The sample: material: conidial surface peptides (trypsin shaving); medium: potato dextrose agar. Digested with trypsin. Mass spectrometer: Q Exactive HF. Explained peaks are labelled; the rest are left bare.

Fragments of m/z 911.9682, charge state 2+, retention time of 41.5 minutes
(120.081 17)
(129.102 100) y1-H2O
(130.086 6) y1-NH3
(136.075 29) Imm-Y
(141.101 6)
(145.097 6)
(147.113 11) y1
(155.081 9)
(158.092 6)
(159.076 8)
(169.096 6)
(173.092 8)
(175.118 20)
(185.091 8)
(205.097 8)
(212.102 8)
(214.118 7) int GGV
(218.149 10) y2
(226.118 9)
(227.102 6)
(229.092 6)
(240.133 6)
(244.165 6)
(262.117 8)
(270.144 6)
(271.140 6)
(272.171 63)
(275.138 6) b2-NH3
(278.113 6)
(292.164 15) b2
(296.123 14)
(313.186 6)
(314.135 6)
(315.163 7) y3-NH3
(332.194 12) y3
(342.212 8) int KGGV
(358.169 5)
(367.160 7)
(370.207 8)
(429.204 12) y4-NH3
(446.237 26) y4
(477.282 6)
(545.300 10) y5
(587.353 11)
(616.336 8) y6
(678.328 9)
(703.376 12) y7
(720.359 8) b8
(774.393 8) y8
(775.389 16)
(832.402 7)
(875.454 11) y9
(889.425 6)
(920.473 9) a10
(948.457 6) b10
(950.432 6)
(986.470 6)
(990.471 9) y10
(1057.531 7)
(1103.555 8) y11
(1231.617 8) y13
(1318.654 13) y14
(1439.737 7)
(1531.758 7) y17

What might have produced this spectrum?
  YKGGVSGALDTASAVNNAK	0.99